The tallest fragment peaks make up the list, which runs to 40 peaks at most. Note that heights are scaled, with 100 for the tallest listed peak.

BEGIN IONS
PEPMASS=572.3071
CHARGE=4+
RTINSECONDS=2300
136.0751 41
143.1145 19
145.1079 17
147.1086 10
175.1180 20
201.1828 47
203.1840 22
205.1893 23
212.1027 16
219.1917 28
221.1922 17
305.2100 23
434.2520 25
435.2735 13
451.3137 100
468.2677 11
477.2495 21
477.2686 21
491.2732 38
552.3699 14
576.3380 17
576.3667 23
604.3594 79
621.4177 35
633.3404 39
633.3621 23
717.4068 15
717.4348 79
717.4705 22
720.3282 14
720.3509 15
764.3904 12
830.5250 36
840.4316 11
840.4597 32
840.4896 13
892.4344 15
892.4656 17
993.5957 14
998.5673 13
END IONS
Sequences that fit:
* (itraq8)-GDVGMAGVAIDTVEDTK(itraq8) (prob. 90%)
Modifications: an iTRAQ 8-plex tag on the N-terminus and an iTRAQ 8-plex tag on K17; Elemental formula: C83[13C]14H164N24[15N]2O34S; Calculated mass: 2285.2034 Da; Precursor mass error: -1.8 ppm; Intensity explained: 22%; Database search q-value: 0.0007; Source protein: Methylmalonyl-CoA mutase, mitochondrial (MMUT, A0ABI7YG47); Position in protein: 155-171; Observed mass: 2285.199 Da; Residues whose order the peaks leave open: G1-D2, A6-G7, V8-D15
Fragment assignments:
ion	m/z
y1	451.31
b2	477.27
y2	552.37
b3	576.34
b4	633.34
y11-H2O++	717.41
b5	764.39
b7	892.47

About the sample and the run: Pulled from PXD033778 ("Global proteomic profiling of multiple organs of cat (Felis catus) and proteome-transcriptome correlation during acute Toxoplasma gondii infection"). The sample under study is from Felis catus. Sample details: time: 7 days post-infection. Proteins were digested with trypsin. Acquisition was done on TripleTOF 5600.